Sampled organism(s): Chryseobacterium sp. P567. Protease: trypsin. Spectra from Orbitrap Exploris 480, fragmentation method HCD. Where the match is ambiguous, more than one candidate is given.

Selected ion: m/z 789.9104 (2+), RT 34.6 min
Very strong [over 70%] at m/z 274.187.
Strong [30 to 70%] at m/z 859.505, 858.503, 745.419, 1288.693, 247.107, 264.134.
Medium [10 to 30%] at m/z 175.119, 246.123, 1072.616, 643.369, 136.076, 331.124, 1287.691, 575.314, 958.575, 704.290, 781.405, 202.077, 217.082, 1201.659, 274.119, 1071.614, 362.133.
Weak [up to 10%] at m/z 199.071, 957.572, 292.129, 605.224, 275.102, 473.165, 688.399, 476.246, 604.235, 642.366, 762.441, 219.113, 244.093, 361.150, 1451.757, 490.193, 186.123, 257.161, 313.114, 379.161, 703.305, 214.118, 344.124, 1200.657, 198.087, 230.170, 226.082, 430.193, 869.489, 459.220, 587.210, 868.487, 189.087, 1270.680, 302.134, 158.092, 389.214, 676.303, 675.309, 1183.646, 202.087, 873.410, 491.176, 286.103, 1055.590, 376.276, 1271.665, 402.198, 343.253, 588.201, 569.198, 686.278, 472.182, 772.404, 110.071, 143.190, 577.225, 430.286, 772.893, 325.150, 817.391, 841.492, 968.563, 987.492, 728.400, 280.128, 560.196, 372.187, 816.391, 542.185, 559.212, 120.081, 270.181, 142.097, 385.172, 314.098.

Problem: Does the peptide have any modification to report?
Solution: No modifications to list.

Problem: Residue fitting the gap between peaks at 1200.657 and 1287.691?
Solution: The spacing comes out at 87.034. That corresponds to serine (S), residue mass 87.032.

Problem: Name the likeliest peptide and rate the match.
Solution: QYSENVLGIVSDVR (99%)

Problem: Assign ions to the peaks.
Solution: immonium Y (136.076), y1-NH3 (158.092), y1 (175.119), int(NV-CO) (186.123), int(SE-CO) (189.087), int(SE-H2O) (199.071), int(NV) (214.118), int(SE) (217.082), int(EN-H2O) (226.082), int(EN) (244.093), y2-NH3 (257.161), a2 (264.134), int(VLG) (270.181), b2-H2O (274.119), y2 (274.187), b2-NH3 (275.102), b2 (292.129), int(VSD) (302.134), int(SEN-H2O) (313.114), int(SEN) (331.124), b3-H2O (361.150), b3-NH3 (362.133), y3-NH3 (372.187), b3 (379.161), y3 (389.214), int(SENV) (430.193), y4-NH3 (459.220), y4 (476.246), b4-H2O (490.193), b4-NH3 (491.176), y5 (575.314), b5-H2O (604.235), b5-NH3 (605.224), y6 (688.399), b6-H2O (703.305), b6-NH3 (704.290), y7-NH3 (728.400), y7 (745.419), b7-H2O (816.391), b7-H2O 13C (817.391), y8 (858.503), y8 13C (859.505), b8-H2O (873.410), y9 (957.572), y10 (1071.614), y11 (1200.657), y12 (1287.691)

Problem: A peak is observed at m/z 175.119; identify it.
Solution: Assignment for m/z 175.119: y1, i.e. the last residue (R), charge 1+.

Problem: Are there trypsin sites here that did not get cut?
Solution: No.

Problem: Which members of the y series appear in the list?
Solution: y1, y2, y3, y4, y5, y6, y7, y8, y9, y10, y11 and y12.